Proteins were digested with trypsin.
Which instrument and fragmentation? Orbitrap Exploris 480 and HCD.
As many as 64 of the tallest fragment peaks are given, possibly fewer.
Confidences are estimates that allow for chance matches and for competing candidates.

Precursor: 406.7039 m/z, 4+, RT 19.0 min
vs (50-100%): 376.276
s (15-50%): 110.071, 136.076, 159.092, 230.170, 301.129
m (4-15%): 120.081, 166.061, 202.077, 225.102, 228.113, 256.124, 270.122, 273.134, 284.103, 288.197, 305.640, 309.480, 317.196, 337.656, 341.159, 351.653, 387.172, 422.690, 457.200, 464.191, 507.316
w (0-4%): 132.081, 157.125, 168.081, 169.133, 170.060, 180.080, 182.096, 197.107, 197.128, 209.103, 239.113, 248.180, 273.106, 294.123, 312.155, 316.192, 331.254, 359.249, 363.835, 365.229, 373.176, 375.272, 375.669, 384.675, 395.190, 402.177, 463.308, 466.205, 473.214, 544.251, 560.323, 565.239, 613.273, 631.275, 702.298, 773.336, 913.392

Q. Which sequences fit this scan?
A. YHYTHAASWMK[+229.1629] - 0.99

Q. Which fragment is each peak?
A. y1 (376.276), y2 (507.316), b2 (301.129), b3 (464.191), b4 (565.239), b5 (702.298), b5^2 (351.653), b6 (773.336), b6^2 (387.172), b7^2 (422.690), b8^2 (466.205), y1-NH3 (359.249), b8-H2O (913.392), b8-H2O^2 (457.200), a2 (273.134), internal HA (209.103), internal TH (239.113), internal HYT (402.177), internal YTHA (473.214), imm H (110.071), imm Y (136.076), imm W (159.092), intact tag (230.170)

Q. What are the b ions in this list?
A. b2, b3, b4, b5, b6, b7 and b8.

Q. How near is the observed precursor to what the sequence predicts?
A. From the calculated m/z, 406.7039, an error of -0.1 ppm follows.

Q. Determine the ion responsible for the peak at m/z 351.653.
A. It is b5^2 at m/z 351.653: the first 5 residues (YHYTH), charge 2+.

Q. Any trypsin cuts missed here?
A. No site was missed.